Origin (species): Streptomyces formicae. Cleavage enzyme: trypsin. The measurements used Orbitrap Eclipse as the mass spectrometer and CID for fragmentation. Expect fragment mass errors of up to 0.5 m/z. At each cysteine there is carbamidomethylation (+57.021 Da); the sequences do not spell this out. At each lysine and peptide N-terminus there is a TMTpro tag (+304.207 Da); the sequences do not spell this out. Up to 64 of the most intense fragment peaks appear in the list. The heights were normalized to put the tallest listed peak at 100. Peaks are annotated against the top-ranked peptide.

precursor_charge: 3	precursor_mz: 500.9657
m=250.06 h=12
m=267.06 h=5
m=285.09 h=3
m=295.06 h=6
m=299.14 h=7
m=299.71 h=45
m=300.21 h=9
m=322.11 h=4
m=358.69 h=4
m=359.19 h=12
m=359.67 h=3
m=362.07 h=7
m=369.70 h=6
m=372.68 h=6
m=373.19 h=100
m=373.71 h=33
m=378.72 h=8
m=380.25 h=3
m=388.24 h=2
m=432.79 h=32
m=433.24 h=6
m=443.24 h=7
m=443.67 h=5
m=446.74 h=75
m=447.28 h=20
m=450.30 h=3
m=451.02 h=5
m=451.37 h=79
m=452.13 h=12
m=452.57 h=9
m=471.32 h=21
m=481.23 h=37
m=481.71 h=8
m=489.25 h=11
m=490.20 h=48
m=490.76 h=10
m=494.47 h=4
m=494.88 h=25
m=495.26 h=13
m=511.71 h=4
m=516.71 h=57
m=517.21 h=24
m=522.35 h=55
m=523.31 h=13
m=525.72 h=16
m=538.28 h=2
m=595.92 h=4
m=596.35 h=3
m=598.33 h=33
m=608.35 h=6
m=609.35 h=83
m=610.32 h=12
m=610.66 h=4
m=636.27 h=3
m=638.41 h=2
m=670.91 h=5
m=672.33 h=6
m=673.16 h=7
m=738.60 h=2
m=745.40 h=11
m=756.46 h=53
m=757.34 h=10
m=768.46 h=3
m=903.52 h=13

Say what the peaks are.
451.37 (y1+) | 522.35 (y2+) | 609.35 (y3+) | 756.46 (y4+) | 378.72 (y4++) | 903.52 (y5+) | 250.06 (b2++) | 598.33 (b3+) | 299.71 (b3++) | 745.40 (b4+) | 373.19 (b4++) | 446.74 (b5++) | 490.20 (b6++) | 525.72 (b7++) | 471.32 (a2+) | 481.23 (b2-H2O+ or b6-H2O++) | 495.26 (p-H2O+++) | 523.31 (y2+ isotope) | 610.32 (y3+ isotope) | 757.34 (y4+ isotope)

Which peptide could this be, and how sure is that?
1) GHVFFSAK | 0.99

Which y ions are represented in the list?
y1, y2, y3, y4 and y5.

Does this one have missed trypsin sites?
Missed cleavages: none.